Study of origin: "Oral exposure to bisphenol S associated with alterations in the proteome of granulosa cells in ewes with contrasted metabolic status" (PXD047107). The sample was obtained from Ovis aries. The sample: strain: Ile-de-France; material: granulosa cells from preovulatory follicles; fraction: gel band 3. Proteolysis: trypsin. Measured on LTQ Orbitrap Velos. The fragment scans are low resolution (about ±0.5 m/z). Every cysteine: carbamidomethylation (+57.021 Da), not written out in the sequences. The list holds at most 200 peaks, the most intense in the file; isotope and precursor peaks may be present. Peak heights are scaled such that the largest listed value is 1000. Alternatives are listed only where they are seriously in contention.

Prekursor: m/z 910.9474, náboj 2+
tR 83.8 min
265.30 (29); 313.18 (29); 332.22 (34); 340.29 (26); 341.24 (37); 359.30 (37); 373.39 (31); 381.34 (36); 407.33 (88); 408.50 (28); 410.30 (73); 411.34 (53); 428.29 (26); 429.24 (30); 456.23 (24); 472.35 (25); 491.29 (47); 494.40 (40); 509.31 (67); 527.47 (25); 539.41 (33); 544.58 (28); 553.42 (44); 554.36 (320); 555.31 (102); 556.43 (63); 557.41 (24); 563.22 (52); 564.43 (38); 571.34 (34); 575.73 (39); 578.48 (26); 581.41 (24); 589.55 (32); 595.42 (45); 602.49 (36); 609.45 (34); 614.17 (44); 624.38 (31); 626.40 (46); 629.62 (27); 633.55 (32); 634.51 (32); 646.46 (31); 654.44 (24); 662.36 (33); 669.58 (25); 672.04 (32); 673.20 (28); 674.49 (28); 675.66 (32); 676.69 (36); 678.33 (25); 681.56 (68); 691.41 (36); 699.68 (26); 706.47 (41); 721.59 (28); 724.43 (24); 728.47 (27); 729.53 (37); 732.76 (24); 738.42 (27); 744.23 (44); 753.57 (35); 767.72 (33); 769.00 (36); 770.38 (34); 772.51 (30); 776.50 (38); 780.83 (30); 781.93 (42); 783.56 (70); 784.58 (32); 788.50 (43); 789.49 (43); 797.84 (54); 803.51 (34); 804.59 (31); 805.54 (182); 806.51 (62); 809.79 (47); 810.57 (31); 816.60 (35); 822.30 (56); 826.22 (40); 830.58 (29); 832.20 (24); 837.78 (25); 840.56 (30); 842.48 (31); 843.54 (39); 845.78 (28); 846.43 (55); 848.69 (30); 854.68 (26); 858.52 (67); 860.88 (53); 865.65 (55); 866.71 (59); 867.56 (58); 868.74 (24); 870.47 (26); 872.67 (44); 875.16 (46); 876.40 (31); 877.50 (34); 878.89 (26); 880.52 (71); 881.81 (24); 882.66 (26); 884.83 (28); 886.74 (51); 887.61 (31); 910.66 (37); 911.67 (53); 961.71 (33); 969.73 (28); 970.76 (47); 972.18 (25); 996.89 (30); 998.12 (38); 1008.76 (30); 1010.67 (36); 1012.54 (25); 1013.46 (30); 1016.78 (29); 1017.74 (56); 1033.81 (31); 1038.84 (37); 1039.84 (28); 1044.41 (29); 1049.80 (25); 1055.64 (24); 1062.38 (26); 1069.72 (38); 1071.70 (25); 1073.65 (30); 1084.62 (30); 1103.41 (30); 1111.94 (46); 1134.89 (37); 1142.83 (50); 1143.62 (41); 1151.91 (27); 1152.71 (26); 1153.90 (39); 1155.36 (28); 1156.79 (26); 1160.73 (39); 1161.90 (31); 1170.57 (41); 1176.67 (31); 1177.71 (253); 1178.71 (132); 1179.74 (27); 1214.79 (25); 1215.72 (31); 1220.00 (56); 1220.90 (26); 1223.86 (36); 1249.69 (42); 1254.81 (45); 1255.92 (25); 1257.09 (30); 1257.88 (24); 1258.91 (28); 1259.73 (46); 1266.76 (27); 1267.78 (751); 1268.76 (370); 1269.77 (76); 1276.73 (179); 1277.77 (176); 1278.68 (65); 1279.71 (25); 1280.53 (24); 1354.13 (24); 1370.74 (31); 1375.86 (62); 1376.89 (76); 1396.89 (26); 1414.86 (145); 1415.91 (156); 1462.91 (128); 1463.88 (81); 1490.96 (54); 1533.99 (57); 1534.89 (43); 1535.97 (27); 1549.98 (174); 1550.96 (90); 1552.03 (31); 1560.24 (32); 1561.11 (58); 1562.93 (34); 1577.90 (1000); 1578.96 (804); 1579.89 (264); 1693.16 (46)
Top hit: TGTVSVVCLVNDFYPK with a sodium ion in place of a proton (+21.982 Da); the site is not settled, high
Organism: Ovis aries; Measured neutral mass: 1819.880 Da
Fragment ions: 1577.90 b14, 1578.96 b14 iso1, 1267.78 b12, 1268.76 b12 iso1, 554.36 y4, 1177.71 y9, 805.54 y6, 1276.73 y10, 1277.77 y10 iso1, 1549.98 a14, 1415.91 b13 iso1, 1414.86 b13, 1178.71 y9 iso1, 1462.91 y12, 555.31 y4 iso1, 407.33 y3, 1463.88 y12 iso1, 806.51 y6 iso1, 1375.86 y11, 1017.74 y8, 788.50 y6-NH3, 359.30 b4, 691.41 y5, 1016.78 b10, 408.50 y3 iso1, 527.47 b6-H2O